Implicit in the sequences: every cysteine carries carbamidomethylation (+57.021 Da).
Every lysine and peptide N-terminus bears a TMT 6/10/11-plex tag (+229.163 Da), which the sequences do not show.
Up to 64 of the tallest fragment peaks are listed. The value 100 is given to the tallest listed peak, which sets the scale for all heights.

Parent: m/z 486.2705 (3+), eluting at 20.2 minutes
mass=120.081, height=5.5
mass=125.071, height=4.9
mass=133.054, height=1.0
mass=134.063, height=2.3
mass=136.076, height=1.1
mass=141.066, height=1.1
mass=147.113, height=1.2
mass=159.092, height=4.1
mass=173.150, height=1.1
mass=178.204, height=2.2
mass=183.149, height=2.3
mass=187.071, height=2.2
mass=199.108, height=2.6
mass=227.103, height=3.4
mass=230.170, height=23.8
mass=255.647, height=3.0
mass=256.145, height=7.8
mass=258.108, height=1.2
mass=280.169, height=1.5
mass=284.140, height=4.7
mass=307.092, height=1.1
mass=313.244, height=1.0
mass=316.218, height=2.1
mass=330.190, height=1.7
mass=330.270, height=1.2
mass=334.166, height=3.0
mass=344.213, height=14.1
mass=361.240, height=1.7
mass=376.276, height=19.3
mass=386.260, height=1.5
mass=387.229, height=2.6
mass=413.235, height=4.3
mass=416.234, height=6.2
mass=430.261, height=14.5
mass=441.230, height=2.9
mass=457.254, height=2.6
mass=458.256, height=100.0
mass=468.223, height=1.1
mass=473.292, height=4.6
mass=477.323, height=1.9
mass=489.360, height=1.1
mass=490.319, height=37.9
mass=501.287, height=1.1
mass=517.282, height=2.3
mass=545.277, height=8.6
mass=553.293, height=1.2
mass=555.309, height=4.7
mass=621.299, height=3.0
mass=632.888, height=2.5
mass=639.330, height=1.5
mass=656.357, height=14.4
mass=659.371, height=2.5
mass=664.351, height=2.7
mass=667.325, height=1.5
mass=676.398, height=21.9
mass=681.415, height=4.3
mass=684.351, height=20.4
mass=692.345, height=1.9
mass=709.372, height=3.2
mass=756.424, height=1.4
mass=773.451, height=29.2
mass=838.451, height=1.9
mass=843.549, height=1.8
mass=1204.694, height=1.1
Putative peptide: NNPEPWNK, 99%
Molecular formula: C60[13C]8H103N15[15N]2O18
Calculated monoisotopic mass: 1455.7876 Da
Precursor mass error: +1.4 ppm
Explained intensity: 78%
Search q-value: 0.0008
From protein: Cytochrome c oxidase subunit NDUFA4 (Ndufa4, Q62425)
Precursor neutral mass: 1455.790 Da
Order taken from the database: none
Peak identities: 159.092 [imm W] | 199.108 [PE-CO internal] | 227.103 [PE internal] | 230.170 [intact tag] | 256.145 [PW-CO internal] | 284.140 [PW internal] | 316.218 [a1] | 330.190 [y3-NH3++] | 344.213 [b1] | 376.276 [y1] | 387.229 [y4++] | 430.261 [a2] | 441.230 [b2-NH3] | 458.256 [b2] | 473.292 [y2-NH3] | 490.319 [y2] | 555.309 [b3] | 656.357 [a4] | 659.371 [y3-NH3] | 667.325 [b4-NH3] | 676.398 [y3] | 684.351 [b4] | 756.424 [y4-NH3] | 773.451 [y4]

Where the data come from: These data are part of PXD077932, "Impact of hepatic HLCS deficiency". The sample material stems from Mus musculus. Recorded for this sample: run type: fraction series; material: liver; genotype: Hlcs floxed; time: 24 h fasted; tmt mix: eGFP-injected control and iCre-injected Hlcs liver knockout; fraction: 1. Proteins were subjected to digestion with trypsin. Fragmentation was carried out by HCD, with Orbitrap Fusion Lumos as the instrument.